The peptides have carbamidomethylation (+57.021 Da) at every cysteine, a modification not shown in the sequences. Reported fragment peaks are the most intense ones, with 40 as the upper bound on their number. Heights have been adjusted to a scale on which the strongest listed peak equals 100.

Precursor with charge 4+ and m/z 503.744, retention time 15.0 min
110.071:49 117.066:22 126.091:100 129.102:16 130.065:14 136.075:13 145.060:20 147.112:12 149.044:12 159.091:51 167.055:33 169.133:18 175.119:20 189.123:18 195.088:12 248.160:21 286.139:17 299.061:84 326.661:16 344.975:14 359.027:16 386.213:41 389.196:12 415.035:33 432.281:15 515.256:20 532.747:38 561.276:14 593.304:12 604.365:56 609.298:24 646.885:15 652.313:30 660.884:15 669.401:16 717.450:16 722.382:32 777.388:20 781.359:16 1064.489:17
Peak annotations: 175.119 (y1), 386.213 (y3), 515.256 (y4), 652.313 (y5), 326.661 (y5²⁺), 781.359 (y6), 1064.489 (y8), 532.747 (y8²⁺), 561.276 (y14³⁺), 145.060 (b2), 117.066 (a2), 609.298 (PVPWE internal), 110.071 (H immonium), 126.091 (K(ac)-NH3 immonium), 159.091 (W immonium)
Suggested sequence: SGWK[Acetyl]GHGPVPWEHEPNR
Match confidence: 0.99
Runners-up: none in contention
Mods: acetylation on K4
Chemical formula: C91H126N28O25
Calculated mass: 2010.9449 Da
Intensity explained: 47%
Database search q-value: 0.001
Measured neutral mass: 2010.947 Da
Order not shown by the fragments: S1-G2, K4-V9, P10-W11, P15-N16

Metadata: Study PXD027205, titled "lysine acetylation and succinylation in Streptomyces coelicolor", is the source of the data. organism=Streptomyces coelicolor. The study maps lysine acetylation and succinylation in Streptomyces coelicolor and tests how deleting the sirtuin-type deacylases CobB1 and CobB2 changes them. Wild type was profiled for the acetylome, and wild type, ∆SccobB1 and ∆SccobB2 were quantified in three biological replicates after antibody enrichment of acetylated or succinylated peptides. The sample: strain: M145; material: mycelium cells; medium: TSB with 50 mM glucose; time: log phase, 2 days. The peptides result from digestion with trypsin. Instrument: Q Exactive HF-X; fragmentation: HCD.